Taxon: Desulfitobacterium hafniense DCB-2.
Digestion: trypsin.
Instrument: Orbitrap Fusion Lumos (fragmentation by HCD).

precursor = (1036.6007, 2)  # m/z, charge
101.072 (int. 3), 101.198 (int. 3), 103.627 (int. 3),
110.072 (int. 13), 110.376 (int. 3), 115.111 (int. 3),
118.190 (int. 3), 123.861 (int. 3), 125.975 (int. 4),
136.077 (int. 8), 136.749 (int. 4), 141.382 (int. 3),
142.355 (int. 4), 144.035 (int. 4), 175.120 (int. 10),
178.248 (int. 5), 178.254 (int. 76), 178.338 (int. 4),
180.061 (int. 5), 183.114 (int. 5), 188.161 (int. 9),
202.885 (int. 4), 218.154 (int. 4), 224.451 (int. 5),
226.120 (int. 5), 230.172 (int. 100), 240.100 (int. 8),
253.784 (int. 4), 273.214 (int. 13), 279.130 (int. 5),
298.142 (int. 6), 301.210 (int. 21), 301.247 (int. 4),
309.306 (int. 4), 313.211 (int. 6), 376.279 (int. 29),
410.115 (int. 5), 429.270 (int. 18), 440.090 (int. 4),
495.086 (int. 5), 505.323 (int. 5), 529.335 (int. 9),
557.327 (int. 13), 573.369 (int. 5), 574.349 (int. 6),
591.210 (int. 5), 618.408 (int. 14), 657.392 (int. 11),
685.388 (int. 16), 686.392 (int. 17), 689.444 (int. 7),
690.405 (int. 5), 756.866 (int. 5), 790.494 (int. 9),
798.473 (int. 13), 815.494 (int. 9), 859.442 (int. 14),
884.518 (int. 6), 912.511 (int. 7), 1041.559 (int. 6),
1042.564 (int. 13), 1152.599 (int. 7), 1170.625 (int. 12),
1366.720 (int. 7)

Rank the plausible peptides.
[+229.1629]-AQQQLNEQLTALEK[+229.1629] [99%]

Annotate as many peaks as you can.
m/z 376.279: y1 +K[+229.1629]
m/z 505.323: y2 +E
m/z 618.408: y3 +L
m/z 689.444: y4 +A
m/z 790.494: y5 +T
m/z 301.210: b1 +[+229.1629]-A
m/z 429.270: b2 +Q
m/z 557.327: b3 +Q
m/z 685.388: b4 +Q
m/z 798.473: b5 +L
m/z 912.511: b6 +N
m/z 1041.559: b7 +E
m/z 1152.599: b8-NH3
m/z 1366.720: b10-NH3
m/z 273.214: a1
m/z 529.335: a3
m/z 657.392: a4
m/z 884.518: a6
m/z 101.072: imm. Q
m/z 230.172: tag ion

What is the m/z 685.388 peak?
The ion b4 gives the peak at m/z 685.388; it corresponds to the first 4 residues (AQQQ), charge 1+.